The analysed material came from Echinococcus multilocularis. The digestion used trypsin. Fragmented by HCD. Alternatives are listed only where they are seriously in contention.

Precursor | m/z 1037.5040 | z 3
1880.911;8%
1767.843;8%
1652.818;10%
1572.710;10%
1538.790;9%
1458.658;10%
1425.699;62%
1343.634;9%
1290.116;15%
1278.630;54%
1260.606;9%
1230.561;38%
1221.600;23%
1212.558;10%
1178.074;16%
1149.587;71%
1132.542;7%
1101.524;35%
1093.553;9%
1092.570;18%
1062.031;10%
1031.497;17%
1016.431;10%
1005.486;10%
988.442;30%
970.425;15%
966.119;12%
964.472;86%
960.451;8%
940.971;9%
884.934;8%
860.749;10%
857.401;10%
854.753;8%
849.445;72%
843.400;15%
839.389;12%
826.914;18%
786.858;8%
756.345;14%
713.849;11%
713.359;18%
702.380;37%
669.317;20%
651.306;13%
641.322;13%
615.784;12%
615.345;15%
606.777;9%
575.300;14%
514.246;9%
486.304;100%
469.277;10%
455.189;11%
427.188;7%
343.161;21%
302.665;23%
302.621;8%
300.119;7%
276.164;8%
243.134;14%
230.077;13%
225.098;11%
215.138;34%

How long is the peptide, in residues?
Residue count: 27.

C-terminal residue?
Arginine (R)

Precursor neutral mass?
3109.490 Da [(m/z − 1.00728) × 3].

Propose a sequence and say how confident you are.
TLSTEHSTMIEIDNLFEGKDFSEPLTR
Posterior probability: 0.99

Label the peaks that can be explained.
276.164 y2 +TR; 486.304 y4 +PL; 615.345 y5 +E; 702.380 y6 +S; 849.445 y7 +F; 964.472 y8 +D; 1092.570 y9 +K; 1149.587 y10 +G; 575.300 y10^2+; 1278.630 y11 +E; 1425.699 y12 +F; 713.359 y12^2+; 1538.790 y13 +L; 1652.818 y14 +N; 826.914 y14^2+; 1767.843 y15 +D; 1880.911 y16 +I; 940.971 y16^2+; 1005.486 y17^2+ +E; 1062.031 y18^2+ +I; 1178.074 y20^2+ +TM; 1221.600 y21^2+ +S; 1290.116 y22^2+ +H; 966.119 y25^3+ +STE; 215.138 b2 +TL; 669.317 b6; 756.345 b7 +S; 857.401 b8 +T; 988.442 b9 +M; 1101.524 b10 +I; 1230.561 b11 +E; 615.784 b11^2+; 1343.634 b12 +I; 1458.658 b13 +D; 1572.710 b14 +N; 786.858 b14^2+; 843.400 b15^2+ +L; 469.277 y4-17; 1132.542 y10-17; 1260.606 y11-18; 514.246 b5-18; 651.306 b6-18; 839.389 b8-18; 970.425 b9-18; 1212.558 b11-18; 606.777 b11-18^2+; 641.322 a6; 1031.497 prec-18^3+; 225.098 int HS; 230.077 int DN; 243.134 int IE; 343.161 int IDN; 455.189 int STEH